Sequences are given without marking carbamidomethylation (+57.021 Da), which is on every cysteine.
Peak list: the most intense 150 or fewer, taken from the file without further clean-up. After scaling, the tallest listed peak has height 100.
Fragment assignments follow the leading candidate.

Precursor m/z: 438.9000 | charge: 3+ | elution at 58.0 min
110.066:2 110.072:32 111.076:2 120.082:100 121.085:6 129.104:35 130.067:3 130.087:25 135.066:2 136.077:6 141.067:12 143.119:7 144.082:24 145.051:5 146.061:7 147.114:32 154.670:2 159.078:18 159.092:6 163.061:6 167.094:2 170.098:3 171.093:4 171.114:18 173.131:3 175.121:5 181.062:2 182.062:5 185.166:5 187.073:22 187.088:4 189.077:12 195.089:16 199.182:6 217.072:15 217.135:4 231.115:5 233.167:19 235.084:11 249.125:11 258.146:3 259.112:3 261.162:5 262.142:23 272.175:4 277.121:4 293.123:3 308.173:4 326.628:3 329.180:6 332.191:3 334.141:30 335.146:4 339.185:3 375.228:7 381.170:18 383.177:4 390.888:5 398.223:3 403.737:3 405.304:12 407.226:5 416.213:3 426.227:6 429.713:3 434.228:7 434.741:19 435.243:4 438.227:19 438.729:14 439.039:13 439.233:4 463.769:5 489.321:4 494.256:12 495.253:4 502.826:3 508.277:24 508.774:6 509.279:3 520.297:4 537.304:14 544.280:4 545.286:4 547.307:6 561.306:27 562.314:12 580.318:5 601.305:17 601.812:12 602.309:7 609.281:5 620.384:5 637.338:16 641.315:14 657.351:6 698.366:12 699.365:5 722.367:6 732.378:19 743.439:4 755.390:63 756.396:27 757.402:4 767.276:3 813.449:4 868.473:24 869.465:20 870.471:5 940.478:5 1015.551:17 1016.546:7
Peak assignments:
y1 +K: 147.114
y2 +D: 262.142
y3 +L: 375.228
y4 +W: 561.306
y5 +H: 698.366
y6 +G: 755.390
y7 +L: 868.473
y7^2+: 434.741
y8 +F: 1015.551
y8^2+: 508.277
y8^3+: 339.185
y10^2+ +GE: 601.305
b2 +LG: 171.114
b8: 940.478
y1-H2O: 129.104
y1-NH3: 130.087
y4-NH3: 544.280
y7-NH3^2+: 426.227
a2: 143.119
int GE-CO: 159.078
int GH-CO: 167.094
int GE: 187.073
int GH: 195.089
int FL-CO: 233.167
int EF-CO: 249.125
int EF-H2O: 259.112
int FL: 261.162
int EF: 277.121
int LGH: 308.173
int GEF: 334.141
int GHW: 381.170
int LGHW: 494.256
Imm-H: 110.072
Imm-F: 120.082
Imm-W: 159.092
Imm-H isotope: 111.076
Imm-F isotope: 121.085
int GEF isotope: 335.146
y7^2+ isotope: 435.243
y8^2+ isotope: 508.774
y8^2+ 2nd isotope: 509.279
y4 isotope: 562.314
y10^2+ isotope: 601.812
y10^2+ 2nd isotope: 602.309
y5 isotope: 699.365
y6 isotope: 756.396
y6 2nd isotope: 757.402
y8 isotope: 1016.546
Plausible peptides:
  LGEFLGHWLDK: probable
Chemical formula: C63H91N15O16
Monoisotopic mass: 1313.6768 Da
Precursor mass error: +1.0 ppm
Explained intensity: 64%
From protein: Metallophosphoesterase 1 (MPPE1, Q53F39)
Position in protein: 81-91
Order not shown by the fragments: none

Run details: Species of origin: Homo sapiens. Fragmentation method: HCD.